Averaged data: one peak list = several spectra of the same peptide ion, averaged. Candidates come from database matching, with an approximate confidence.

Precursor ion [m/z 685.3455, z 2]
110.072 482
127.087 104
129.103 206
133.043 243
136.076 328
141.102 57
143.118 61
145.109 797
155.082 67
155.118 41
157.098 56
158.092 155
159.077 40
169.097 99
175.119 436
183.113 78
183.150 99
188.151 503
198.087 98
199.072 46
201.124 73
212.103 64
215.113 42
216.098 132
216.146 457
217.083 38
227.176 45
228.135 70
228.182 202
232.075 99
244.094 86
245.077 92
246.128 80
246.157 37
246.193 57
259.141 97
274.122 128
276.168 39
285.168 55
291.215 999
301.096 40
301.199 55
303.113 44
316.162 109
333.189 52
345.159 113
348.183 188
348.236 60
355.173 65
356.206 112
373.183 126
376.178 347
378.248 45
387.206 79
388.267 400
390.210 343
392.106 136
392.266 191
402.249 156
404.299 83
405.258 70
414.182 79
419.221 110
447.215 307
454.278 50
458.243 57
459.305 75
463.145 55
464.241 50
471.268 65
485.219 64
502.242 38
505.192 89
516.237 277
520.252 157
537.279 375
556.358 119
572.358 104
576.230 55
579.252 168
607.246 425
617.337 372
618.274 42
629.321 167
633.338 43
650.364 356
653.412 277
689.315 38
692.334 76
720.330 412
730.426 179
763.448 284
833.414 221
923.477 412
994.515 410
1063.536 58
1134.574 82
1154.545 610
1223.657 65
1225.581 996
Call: [+144.1021]-AC[+57.0215]AC[+57.0215]LLFGGTR (0.99)
Monoisotopic mass: 1368.6764 Da | Intensity explained: 51% | Order taken from the database: none
Ion assignments: tag ion = 145.109; y10 = 1154.545; a1 = 188.151; b1 = 216.146; y1 = 175.119; b4 = 607.246; b5 = 720.330; y8 = 923.477; y9 = 994.515; y5 = 537.279; y6 = 650.364; b2 = 376.178; y4 = 390.210; b3 = 447.215; y7 = 763.448; immonium C(cam) = 133.043; b6 = 833.414; a2 = 348.183; a4 = 579.252; y5-NH3 = 520.252; y1-NH3 = 158.092; internal C[+57.0215]AC[+57.0215] = 392.106; internal GGT = 216.098; y4-NH3 = 373.183; internal AC[+57.0215]L = 345.159; a3 = 419.221; y3-NH3 = 316.162; internal GGT-H2O = 198.087; y2-NH3 = 259.141; internal C[+57.0215]AC[+57.0215]L = 505.192; internal C[+57.0215]LL = 387.206; a5 = 692.334; internal AC[+57.0215]LL = 458.243; y3 = 333.189; y6-NH3 = 633.338; y2 = 276.168

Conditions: Sample source (organism): Plasmodium falciparum. The data were collected using HCD fragmentation.